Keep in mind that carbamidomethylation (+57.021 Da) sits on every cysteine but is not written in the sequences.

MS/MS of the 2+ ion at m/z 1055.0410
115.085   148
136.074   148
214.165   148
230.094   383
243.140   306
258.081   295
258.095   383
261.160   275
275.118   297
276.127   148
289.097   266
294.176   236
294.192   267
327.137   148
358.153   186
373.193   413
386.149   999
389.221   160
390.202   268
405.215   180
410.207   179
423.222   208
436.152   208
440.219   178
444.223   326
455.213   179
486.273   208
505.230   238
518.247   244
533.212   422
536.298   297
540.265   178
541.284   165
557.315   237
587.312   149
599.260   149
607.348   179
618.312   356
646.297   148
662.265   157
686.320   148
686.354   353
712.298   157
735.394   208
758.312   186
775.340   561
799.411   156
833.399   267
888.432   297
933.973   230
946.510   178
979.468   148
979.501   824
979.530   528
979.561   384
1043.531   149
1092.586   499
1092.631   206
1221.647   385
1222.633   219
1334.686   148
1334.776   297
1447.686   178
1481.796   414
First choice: EIPCQFLELPFQALEFK (prob. 99%)
Modifications: only the fixed ones
Calculated monoisotopic mass: 2108.0652 Da
Precursor error: +1.0 ppm
Share of listed intensity explained: 37%
Cleavages seen: 10 of 16
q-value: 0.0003
Protein match: ATP-dependent RNA helicase TDRD9 (Tdrd9, Q14BI7)
Position in protein: 997-1013
Species: Mus musculus
Order not shown by the fragments: E1-I2, P3-Q5, E8-L9, P10-F11, F16-K17
Annotation: y2 at 294.176, int(PCQ) at 386.149, int(FLE) at 390.202, y3-H2O at 405.215, y3 at 423.222, int(PFQA) at 444.223, int(LPFQ) at 486.273, int(PCQF) at 533.212, y4 at 536.298, y5 at 607.348, int(PCQFL) at 646.297, y6 at 735.394, b6-NH3 at 758.312, b6 at 775.340, b7 at 888.432, y15++ at 933.973, y8 at 979.530, y10 at 1221.647, y12 at 1481.796

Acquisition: The biological source of the sample is Mus musculus. Conditions of this sample: material: testis; genotype: PRSS37-EGFP knock-in heterozygous; extract: anti-GFP immunoprecipitation. Digest: trypsin. The data come from TripleTOF 5600.